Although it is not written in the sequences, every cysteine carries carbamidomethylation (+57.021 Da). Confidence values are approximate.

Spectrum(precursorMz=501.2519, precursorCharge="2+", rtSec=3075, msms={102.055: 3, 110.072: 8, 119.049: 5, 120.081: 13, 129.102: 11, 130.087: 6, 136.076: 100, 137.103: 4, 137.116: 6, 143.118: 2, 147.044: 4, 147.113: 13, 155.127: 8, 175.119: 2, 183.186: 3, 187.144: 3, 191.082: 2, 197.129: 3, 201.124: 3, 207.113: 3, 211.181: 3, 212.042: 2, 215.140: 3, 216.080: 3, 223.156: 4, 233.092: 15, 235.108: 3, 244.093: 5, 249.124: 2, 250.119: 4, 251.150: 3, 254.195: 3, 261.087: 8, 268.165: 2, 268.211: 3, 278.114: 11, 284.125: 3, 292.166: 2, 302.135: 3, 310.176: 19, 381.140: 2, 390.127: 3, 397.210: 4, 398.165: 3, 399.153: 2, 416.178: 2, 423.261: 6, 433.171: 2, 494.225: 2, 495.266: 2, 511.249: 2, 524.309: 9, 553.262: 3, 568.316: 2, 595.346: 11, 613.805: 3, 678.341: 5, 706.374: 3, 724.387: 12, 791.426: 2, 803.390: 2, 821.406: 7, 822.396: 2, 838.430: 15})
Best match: YNEATLYK (0.99)
PTMs: none; Molecular formula: C46H68N10O15; Theoretical neutral mass: 1000.4866 Da; Precursor mass error: +2.7 ppm; Protein match: tRNA endonuclease ANKZF1 (ANKZF1, Q9H8Y5); Protein positions: 266-273; Precursor neutral mass: 1000.489 Da; Stretches of unproven order: none
Matched peaks:
| m/z | ion |
|---|---|
| 102.055 | Imm-E |
| 129.102 | y1-H2O |
| 130.087 | y1-NH3 |
| 136.076 | Imm-Y |
| 147.113 | y1 |
| 187.144 | internal-TL-CO |
| 197.129 | internal-TL-H2O |
| 215.140 | internal-TL |
| 244.093 | internal-NE |
| 250.119 | a2 |
| 261.087 | b2-NH3 |
| 278.114 | b2 |
| 284.125 | internal-EAT-H2O |
| 292.166 | y2-H2O |
| 302.135 | internal-EAT |
| 310.176 | y2 |
| 390.127 | b3-NH3 |
| 416.178 | internal-NEAT |
| 423.261 | y3 |
| 524.309 | y4 |
| 595.346 | y5 |
| 706.374 | y6-H2O |
| 724.387 | y6 |
| 821.406 | y7-NH3 |
| 838.430 | y7 |

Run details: Biological source: Homo sapiens. Sample details: material: formalin-fixed paraffin-embedded tumor tissue; clinical group: diffuse large B-cell lymphoma; mixed: patient tumor and super-SILAC cell line standard; extract: tryptic peptides, strong anion exchange fractionation. Digestion protease: trypsin. These are HCD spectra.